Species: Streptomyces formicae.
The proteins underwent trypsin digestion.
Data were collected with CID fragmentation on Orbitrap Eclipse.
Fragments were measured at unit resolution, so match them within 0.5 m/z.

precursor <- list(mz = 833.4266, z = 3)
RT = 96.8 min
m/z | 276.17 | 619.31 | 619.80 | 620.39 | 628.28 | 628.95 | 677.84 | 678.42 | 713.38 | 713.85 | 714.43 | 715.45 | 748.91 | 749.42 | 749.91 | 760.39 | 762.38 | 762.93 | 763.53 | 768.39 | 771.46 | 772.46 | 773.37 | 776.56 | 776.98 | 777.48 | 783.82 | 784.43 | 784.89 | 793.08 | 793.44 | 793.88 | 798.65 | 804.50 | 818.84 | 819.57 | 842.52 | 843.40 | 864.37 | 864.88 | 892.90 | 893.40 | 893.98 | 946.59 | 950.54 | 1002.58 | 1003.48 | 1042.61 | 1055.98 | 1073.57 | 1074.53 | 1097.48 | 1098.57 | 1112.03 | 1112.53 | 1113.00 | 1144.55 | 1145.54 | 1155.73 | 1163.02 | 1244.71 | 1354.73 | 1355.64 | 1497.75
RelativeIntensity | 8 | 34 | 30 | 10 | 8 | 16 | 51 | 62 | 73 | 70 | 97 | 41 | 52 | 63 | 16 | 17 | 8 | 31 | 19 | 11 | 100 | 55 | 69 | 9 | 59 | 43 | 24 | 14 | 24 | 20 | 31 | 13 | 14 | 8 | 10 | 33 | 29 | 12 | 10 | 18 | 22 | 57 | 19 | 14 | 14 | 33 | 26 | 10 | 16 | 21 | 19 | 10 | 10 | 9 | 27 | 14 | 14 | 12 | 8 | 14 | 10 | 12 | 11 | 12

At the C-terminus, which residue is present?
Residue: arginine (R).

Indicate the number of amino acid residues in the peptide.
Length: 21 residues.

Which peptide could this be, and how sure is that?
1. (tmtpro)-WDTGSVFSAVAAC(cam)AGPDLITR (confidence 0.99)

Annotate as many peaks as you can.
y2	276.17
b10(2+)	677.84
b11(2+)	713.38
y6	714.43
y6 iso1	715.45
b12(2+)	748.91
y7	771.46
y7 iso1	772.46
y8	842.52
y8 iso1	843.40
b14(2+)	864.88
b15(2+)	893.40
b6	950.54
y9	1002.58
y9 iso1	1003.48
b18(2+)	1055.98
y10	1073.57
b7	1097.48
b19(2+)	1112.53
y11	1144.55
y11 iso1	1145.54
b20(2+)	1163.02
b10	1354.73
b10 iso1	1355.64

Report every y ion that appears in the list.
y2, y6, y7, y8, y9, y10 and y11.

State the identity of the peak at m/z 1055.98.
m/z 1055.98 is due to b18(2+), that is, the first 18 residues (WDTGSVFSAVAACAGPDL), charge 2+.